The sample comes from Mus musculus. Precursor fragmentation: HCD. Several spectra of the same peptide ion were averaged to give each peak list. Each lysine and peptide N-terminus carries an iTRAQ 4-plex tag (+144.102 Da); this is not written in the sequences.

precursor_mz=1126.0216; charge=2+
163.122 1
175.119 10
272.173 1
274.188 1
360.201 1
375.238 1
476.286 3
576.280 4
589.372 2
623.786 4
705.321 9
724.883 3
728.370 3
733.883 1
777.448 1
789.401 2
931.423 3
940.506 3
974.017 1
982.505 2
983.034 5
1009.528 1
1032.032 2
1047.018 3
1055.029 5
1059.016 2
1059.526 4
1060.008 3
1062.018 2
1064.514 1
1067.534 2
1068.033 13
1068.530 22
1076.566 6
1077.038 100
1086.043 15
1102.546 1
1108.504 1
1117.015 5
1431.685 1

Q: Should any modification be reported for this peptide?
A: Yes, it carries phosphorylation on S10.

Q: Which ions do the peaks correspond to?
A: 175.119 y1+ +R | 274.188 y2+ +V | 375.238 y3+ +T | 476.286 y4+ +T | 589.372 y5+ +L | 777.448 y7+ +ST | 940.506 y8+ +Y | 360.201 b2+ +SQ | 576.280 b4+ +SE | 705.321 b5+ +E | 931.423 b7+ +PE | 1009.528 y9-H3PO4+ | 623.786 y10-NH3++ | 1431.685 y12-H2O+ | 724.883 y13-H3PO4++ | 789.401 y14-H3PO4++ | 1077.038 prec-H3PO4++ | 1117.015 prec-H2O++

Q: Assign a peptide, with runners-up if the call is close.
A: SQSEEPEGRS[+79.9663]YSTLTTVR
Match confidence: strong, 95%

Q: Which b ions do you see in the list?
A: b2, b4, b5 and b7.

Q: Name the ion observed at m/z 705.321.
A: m/z 705.321 corresponds to b5+, i.e. the first 5 residues (SQSEE), charge 1+.

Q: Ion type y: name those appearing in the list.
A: y1, y2, y3, y4, y5, y7 and y8.